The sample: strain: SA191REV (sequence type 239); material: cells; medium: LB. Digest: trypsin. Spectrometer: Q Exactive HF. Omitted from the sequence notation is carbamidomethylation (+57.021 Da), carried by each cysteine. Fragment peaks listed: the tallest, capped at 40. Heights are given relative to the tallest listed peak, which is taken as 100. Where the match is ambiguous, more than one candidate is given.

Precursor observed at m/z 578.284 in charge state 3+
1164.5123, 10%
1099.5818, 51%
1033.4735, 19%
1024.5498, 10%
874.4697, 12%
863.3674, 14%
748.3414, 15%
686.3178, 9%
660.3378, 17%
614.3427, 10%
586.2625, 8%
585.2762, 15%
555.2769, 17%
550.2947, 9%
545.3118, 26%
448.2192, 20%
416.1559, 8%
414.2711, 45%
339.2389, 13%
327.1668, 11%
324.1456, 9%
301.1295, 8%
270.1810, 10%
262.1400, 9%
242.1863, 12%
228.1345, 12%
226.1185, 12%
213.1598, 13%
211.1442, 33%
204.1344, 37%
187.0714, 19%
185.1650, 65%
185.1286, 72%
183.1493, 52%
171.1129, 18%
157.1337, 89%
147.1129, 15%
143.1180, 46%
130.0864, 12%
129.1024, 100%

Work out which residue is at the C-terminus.
The residue is lysine (K).

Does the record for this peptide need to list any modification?
No.

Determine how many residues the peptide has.
Peptide length = 15 residues.

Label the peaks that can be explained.
147.1129  y1
262.1400  y2
448.2192  y3
585.2762  y4
748.3414  y5
863.3674  y6
1033.4735  y8
1164.5123  y9
213.1598  b2
270.1810  b3
129.1024  y1-H2O
130.0864  y1-NH3
185.1650  a2
242.1863  a3
228.1345  internal GIG
416.1559  internal DYH

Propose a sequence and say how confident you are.
VIGIGEMGLDYHWDK
ID confidence: almost certain
Likely interfering peptide: ALLPLKPQTIDMPIGK, 3+, precursor 579.01. Ions: b2 185.1286, y2 204.1344, y4 414.2711, y5 545.3118, y6 660.3378, y8 874.4697, y10 1099.5818